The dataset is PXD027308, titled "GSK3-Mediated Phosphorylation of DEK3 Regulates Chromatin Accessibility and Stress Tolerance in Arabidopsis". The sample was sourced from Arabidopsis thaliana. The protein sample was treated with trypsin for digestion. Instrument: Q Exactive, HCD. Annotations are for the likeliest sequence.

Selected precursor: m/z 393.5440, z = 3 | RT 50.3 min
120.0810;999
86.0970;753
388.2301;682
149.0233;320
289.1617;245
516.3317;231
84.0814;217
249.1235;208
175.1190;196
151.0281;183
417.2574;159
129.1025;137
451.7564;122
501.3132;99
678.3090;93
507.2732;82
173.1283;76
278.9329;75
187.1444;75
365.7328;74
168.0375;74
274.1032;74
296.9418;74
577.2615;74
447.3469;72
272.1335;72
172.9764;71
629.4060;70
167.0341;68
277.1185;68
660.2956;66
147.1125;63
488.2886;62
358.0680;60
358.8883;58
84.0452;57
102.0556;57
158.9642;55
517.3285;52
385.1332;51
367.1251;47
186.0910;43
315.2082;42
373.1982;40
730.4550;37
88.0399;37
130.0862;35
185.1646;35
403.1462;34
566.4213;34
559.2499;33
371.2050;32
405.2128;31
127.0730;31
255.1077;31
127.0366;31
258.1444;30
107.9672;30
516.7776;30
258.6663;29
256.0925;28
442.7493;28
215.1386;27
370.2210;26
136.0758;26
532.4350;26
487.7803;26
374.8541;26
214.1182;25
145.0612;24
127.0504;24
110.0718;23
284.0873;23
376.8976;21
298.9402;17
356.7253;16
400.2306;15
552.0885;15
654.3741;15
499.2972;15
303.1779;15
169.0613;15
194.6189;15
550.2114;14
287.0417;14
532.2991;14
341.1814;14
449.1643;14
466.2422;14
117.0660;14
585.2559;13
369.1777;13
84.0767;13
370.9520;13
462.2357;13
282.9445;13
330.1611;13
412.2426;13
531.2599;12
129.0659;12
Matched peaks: 175.1190 [y1 +R]; 289.1617 [y2 +N]; 388.2301 [y3 +V]; 194.6189 [y3(2+)]; 501.3132 [y4 +L]; 405.2128 [b3 +KFE]; 462.2357 [b4 +G]; 577.2615 [b5 +D]; 678.3090 [b6 +T]; 272.1335 [y2-NH3]; 370.2210 [y3-H2O]; 371.2050 [y3-NH3]; 559.2499 [b5-H2O]; 660.2956 [b6-H2O]; 187.1444 [int(TL-CO)]; 214.1182 [int(VN)]; 215.1386 [int(TL)]; 249.1235 [int(FE-CO)]; 256.0925 [int(GDT-H2O)]; 274.1032 [int(GDT)]; 277.1185 [int(FE)]; 403.1462 [int(EGDT)]; 449.1643 [int(FEGD)]; 84.0452 [immonium E-H2O]; 84.0814 [immonium K-NH3]; 86.0970 [immonium L/I]; 88.0399 [immonium D]; 102.0556 [immonium E]; 120.0810 [immonium F]
Top hit: KFEGDTLVNR
How sure: 0.99
Lower-ranked matches: none in contention
Modifications: none
Molecular formula: C51H83N15O17
Calculated mass: 1177.6091 Da
Explained intensity: 56%
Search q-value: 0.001
From protein: Green fluorescent protein (GFP, P42212)
Residues: 113-122
Organism: Aequorea victoria
Cleavage: one end was not made by the enzyme
Order taken from the database: K1-E3